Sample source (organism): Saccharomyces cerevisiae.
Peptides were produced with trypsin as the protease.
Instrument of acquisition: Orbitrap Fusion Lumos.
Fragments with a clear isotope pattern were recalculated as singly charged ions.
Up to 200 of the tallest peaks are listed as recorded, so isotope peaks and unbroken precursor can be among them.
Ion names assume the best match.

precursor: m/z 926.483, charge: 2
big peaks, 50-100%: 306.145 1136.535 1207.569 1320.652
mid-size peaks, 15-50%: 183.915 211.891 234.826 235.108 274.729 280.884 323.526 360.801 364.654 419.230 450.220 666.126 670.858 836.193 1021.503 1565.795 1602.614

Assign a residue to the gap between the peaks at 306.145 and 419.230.
Here the gap is 113.085, a match for leucine or isoleucine (L/I) with its residue mass of 113.084.

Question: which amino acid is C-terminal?
K, that is, lysine.

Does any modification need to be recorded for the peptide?
No modification to report.

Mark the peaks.
- b2, 235.108
- b3, 306.145
- b4, 419.230
- y4, 450.220
- y9, 1021.503
- y10, 1136.535
- y11, 1207.569
- y12, 1320.652

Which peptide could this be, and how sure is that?
YAALILADSEIEISSEK (very high, 99%)

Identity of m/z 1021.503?
Ion: y9. m/z: 1021.503. Corresponds to the last 9 residues (SEIEISSEK), charge 1+.